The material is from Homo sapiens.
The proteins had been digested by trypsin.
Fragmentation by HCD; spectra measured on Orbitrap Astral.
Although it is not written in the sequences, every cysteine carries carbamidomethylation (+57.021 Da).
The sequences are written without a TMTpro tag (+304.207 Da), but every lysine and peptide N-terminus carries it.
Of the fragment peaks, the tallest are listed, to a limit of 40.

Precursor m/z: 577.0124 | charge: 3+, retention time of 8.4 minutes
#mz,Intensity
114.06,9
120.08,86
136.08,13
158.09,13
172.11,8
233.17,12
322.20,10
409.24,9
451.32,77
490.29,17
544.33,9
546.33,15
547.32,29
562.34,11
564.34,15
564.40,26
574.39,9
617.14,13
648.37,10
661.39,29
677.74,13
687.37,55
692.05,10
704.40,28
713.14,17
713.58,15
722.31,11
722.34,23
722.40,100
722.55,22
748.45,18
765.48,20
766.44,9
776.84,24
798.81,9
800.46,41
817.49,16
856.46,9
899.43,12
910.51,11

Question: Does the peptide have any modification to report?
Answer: Yes, the peptide has citrullination on R5.

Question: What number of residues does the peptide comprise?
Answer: 11 residues long.

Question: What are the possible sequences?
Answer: GGAGR(+0.98)LFSNLK (90%)

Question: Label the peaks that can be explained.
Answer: imm. F at 120.08 | b6++ at 409.24 | y1 at 451.32 | b3 at 490.29 | b4 at 547.32 | y2 at 564.40 | b5-NH3 at 687.37 | b5 at 704.40 | y4-NH3 at 748.45 | y4 at 765.48 | b6-NH3 at 800.46 | b6 at 817.49